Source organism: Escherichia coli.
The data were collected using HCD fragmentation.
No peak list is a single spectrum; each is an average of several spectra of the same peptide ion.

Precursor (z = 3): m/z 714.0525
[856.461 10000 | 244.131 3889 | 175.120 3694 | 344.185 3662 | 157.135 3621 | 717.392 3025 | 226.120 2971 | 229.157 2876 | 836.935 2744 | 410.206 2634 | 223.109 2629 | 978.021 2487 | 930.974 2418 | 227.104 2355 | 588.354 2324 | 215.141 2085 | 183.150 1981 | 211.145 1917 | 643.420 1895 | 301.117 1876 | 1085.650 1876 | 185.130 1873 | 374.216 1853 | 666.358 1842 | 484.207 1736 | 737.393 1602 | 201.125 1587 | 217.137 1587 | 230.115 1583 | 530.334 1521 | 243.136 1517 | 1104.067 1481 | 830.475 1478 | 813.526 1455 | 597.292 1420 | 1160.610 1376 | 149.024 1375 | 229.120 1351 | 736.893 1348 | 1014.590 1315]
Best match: N[+0.9840]GQIMLQPAATSNGLLLLER
How sure: probable
Other contenders: nothing close
PTMs: deamidation on N1
Elemental formula: C92H158N26O30S
From protein: Periplasmic alpha-amylase (malS, P25718)
Residues: 156-175
Stretches of unproven order: N1-Q3, I4-N13, G14-L15, L17-E19
Ion assignments:
- 175.120: y1 +R
- 530.334: y4 +LLE
- 643.420: y5 +L
- 813.526: y7 +GL
- 301.117: b3 +N[+0.9840]GQ